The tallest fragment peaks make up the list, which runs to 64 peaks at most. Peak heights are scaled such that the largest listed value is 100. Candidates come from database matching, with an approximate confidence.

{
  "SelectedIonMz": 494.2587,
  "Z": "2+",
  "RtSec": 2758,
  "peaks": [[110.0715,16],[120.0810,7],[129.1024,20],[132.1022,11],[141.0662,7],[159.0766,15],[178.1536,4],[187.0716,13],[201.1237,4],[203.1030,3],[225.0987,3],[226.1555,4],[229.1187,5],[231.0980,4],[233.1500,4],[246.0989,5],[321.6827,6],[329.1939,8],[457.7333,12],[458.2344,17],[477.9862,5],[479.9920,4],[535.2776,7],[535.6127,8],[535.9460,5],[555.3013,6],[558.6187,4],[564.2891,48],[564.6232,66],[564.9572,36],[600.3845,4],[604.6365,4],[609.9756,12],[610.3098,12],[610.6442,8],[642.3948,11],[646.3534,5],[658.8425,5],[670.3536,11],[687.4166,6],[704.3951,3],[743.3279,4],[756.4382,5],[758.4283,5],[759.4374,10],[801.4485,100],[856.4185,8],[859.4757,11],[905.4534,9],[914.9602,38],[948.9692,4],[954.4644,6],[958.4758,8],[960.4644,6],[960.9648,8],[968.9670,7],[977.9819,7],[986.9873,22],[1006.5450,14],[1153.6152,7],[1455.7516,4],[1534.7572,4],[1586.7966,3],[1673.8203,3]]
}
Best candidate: GEPDRTSLL
Reliability: 0.90
Modifications: none
Chemical formula: C41H70N12O16
Precursor error: -0.4 ppm
Matched intensity: 22%
Cleavages seen: 4 of 8
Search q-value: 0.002
From protein: Oxysterol-binding protein-related protein 8 (OSBPL8, Q9BZF1)
Taxon: Homo sapiens
Measured neutral mass: 986.503 Da
Residues whose order the peaks leave open: G1-E2, D4-S7
Identified fragments: 132.1022 (y1) | 704.3951 (y6) | 801.4485 (y7) | 187.0716 (b2) | 743.3279 (b7) | 856.4185 (b8) | 159.0766 (a2) | 670.3536 (PDRTSL internal)

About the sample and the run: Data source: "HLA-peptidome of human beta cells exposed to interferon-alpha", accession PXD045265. Origin (species): Homo sapiens. Sample conditions: strain: ECN90 beta-cell line; material: pancreatic beta cells; treatment: interferon-alpha; fraction: odd HPLC fractions pool. Note that the peptides were measured with no protease digestion. Note that the instrument was Q Exactive HF.